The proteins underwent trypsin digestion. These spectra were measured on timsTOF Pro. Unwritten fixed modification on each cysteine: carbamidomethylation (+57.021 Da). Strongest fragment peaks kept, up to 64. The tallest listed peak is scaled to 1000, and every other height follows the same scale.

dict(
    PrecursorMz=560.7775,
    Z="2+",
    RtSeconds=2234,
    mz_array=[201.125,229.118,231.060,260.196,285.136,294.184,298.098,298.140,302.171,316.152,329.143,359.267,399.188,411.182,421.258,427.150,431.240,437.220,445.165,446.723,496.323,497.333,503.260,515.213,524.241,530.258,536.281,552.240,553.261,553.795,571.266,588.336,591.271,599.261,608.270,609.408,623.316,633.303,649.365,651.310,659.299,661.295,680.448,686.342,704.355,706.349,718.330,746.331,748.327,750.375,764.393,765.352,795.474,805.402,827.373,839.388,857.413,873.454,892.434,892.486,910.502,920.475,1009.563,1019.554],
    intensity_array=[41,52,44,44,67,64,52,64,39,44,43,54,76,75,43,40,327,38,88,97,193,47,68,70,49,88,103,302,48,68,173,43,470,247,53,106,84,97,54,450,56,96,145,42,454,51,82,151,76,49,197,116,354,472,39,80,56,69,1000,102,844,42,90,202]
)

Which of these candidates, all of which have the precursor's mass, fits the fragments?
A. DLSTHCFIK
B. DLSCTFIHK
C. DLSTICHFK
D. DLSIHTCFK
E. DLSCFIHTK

Candidate C, DLSTICHFK. For the b and y ions, the match counts are 8 for A, 6 for B, 11 for C, 8 for D and 6 for E.

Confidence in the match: 99%
Peak labels: 892.434 y7+ | 805.402 y6+ | 591.271 y4+ | 704.355 y5+ | 431.240 y3+ | 446.723 y7++ | 445.165 internal CHF | 399.188 b4-H2O+ | 411.182 internal ICH | 503.260 y8++ | 294.184 y2+ | 298.140 b3-H2O+ | 229.118 b2+ | 316.152 b3+ | 201.125 a2+ | 302.171 internal LST | 827.373 b7+